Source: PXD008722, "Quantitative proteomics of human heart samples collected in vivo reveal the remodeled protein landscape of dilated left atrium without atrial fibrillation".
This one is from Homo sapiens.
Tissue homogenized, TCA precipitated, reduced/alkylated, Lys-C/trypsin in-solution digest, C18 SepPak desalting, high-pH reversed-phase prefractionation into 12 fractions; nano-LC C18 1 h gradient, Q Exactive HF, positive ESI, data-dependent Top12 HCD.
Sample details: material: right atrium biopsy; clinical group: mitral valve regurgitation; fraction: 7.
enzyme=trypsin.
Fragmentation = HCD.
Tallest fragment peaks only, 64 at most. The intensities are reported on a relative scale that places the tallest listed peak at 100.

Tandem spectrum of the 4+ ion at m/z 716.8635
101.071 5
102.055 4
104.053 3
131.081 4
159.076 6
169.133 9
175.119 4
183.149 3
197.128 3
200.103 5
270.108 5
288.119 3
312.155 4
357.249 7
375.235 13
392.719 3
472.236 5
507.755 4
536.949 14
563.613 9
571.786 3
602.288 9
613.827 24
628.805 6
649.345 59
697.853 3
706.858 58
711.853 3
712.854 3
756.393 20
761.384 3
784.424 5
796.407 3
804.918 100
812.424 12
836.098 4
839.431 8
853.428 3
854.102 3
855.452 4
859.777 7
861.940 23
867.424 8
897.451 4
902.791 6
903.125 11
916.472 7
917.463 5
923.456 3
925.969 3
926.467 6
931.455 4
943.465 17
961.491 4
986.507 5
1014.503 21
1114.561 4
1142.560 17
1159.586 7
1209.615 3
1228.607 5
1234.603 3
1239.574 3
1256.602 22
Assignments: 101.071 (Q immonium) | 102.055 (E immonium) | 104.053 (M immonium) | 131.081 (a2) | 159.076 (b2) | 169.133 (internal PV-28) | 175.119 (y1) | 197.128 (internal PV) | 200.103 (internal AQ) | 270.108 (b3-18) | 288.119 (b3) | 312.155 (internal PVD) | 375.235 (y3) | 472.236 (b9^2) | 507.755 (b10^2) | 536.949 (y15^3) | 571.786 (b11^2) | 602.288 (b6) | 613.827 (y11^2) | 628.805 (b12^2) | 649.345 (y12^2) | 697.853 (y13-18^2) | 706.858 (y13^2) | 756.393 (y14^2) | 784.424 (a8) | 796.407 (y15-17^2) | 804.918 (y15^2) | 812.424 (b8) | 836.098 (y23^3) | 853.428 (y16-17^2) | 859.777 (y24^3) | 861.940 (y16^2) | 897.451 (b26^3) | 902.791 (y25^3) | 903.125 (y25^3 isotope) | 916.472 (y8) | 917.463 (y17-17^2) | 925.969 (y17^2) | 926.467 (y17^2 isotope) | 943.465 (b9) | 961.491 (y18^2) | 986.507 (a10) | 1014.503 (b10) | 1114.561 (a11) | 1142.560 (b11) | 1209.615 (y11-17) | 1228.607 (a12) | 1239.574 (b12-17) | 1256.602 (b12)
Call: ASEASRPIMAQNPVDAPGRPEVTDVTR - 99%
Mods: none; Mass error: +0.1 ppm; Share of listed intensity explained: 89%; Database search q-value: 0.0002; Protein's organism: Homo sapiens; Precursor neutral mass: 2863.425 Da; Residues whose order the peaks leave open: A1-S2, S5-R6, P7-I8, P17-R19, P20-D24, V25-T26